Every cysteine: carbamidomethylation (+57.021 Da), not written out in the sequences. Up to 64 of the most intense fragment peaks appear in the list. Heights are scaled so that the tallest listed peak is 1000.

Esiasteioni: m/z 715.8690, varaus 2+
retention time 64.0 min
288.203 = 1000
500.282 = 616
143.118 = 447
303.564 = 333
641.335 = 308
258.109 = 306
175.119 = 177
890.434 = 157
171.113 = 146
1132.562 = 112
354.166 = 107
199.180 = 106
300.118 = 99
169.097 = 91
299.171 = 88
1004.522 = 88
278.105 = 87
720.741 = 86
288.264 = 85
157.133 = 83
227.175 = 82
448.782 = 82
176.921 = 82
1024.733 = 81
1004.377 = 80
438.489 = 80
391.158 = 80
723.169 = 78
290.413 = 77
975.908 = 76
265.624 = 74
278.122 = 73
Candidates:
* GLQELFQDPDLR: 0.99
Modifications: none
Formula: C63H99N17O21
Monoisotopic mass: 1429.7201 Da
Backbone bonds with an ion: 6 of 11
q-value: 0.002
From protein: Serpin family F member 2 (SERPINF2, A0A9L0TER8)
Taxon: Equus caballus
Neutral mass: 1429.723 Da
Order not shown by the fragments: G1-L2, E4-L5, F6-D8, P9-D10
Annotation: y1 (175.119); y2 (288.203); y4 (500.282); y7 (890.434); y9 (1132.562); b2 (171.113); b3 (299.171); a2 (143.118); internal QE (258.109); internal FQD (391.158)

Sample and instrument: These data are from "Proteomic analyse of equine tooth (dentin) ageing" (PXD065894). Species of origin: Equus caballus. Sample conditions: material: dentin. The proteins were cleaved with trypsin. The data come from Q Exactive HF.